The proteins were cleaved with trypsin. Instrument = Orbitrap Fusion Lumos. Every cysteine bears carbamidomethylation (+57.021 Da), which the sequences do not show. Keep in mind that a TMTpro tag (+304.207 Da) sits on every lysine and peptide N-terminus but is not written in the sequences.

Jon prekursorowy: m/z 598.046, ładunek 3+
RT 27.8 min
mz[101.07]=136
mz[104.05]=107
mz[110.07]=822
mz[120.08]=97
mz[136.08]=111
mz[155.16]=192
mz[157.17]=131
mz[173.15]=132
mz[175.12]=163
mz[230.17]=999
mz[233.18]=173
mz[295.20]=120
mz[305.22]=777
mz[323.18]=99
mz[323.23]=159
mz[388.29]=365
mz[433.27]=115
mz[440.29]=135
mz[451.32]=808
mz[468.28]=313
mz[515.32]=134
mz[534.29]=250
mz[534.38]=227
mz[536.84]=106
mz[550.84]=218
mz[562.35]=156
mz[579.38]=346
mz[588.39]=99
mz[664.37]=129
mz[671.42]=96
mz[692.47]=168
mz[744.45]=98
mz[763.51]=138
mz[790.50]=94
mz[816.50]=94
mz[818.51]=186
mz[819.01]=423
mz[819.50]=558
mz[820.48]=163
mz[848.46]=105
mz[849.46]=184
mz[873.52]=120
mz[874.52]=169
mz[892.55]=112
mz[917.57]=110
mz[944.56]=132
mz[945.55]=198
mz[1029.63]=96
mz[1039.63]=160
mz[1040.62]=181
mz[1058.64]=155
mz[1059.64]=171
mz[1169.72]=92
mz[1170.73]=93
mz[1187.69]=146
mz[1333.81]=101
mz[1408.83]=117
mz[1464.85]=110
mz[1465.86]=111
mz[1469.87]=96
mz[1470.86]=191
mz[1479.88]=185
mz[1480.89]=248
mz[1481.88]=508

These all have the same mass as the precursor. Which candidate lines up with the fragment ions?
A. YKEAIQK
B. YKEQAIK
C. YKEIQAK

Select A (YKEAIQK). Matched b and y ions: 9 for A, 7 for B and 7 for C.

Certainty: very high
Peaks accounted for: y1 = 451.32 | tag ion = 305.22 | y2 = 579.38 | b1 = 468.28 | b4++ = 550.84 | y3 = 692.47 | y4 = 763.51 | imm(Q) = 101.07 | a1 = 440.29 | b3++ = 515.32 | y5 = 892.55 | imm(Y) = 136.08 | b3 = 1029.63